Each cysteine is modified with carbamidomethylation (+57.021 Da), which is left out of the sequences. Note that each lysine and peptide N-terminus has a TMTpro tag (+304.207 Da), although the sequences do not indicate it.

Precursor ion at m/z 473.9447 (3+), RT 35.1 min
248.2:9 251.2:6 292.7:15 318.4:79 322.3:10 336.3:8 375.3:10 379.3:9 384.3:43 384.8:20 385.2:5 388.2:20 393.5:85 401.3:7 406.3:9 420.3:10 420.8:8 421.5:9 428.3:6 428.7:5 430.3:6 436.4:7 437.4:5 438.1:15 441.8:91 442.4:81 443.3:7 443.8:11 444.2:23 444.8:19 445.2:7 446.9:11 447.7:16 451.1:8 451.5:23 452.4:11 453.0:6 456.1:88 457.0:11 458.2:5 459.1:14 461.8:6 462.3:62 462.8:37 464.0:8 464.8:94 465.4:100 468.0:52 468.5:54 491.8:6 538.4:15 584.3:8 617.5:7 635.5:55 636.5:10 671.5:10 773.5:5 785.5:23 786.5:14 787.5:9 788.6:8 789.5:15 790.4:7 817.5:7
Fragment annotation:
ion	m/z
b3(2+)	292.7
y3(2+)	318.4
b4(2+)	336.3
y4(2+)	375.3
b5-18(2+)	384.3
b5(2+)	393.5
b6(2+)	441.8
b1	442.4
b1 M+1	443.3
y1	451.5
precursor-18(3+)	468.0
y2	538.4
b3	584.3
y3-18	617.5
y3	635.5
y3 M+1	636.5
b4	671.5
b5	785.5
b5 M+1	786.5
Assignment: HAASNPSK
Confidence: 99%
Modified residues: only the fixed ones; Chemical formula: C49[13C]14H104N14[15N]4O18; Monoisotopic mass: 1418.8127 Da; Mass error: -0.3 ppm; Explained intensity: 44%; Bond coverage: 6 of 7; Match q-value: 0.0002; Protein match: Heterogeneous nuclear ribonucleoprotein U-like protein 1 (HNRNPUL1, Q9BUJ2); Residues: 441-448; Protein's organism: Homo sapiens; Neutral mass: 1418.812 Da; Order not fixed by the main ion series: none

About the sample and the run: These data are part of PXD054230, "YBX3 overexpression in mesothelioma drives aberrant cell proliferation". Species: Homo sapiens. Recorded for this sample: material: cultured cells; extract: OOPS interface (RNA-bound proteins); mixed conditions: mesothelioma patient-derived cell lines 7T, 8T, 13T and healthy primary control cells. Protein digestion was performed with trypsin. Data were collected with CID fragmentation on Orbitrap Fusion Lumos. Low-resolution MS/MS; allow 0.5 m/z on fragment masses.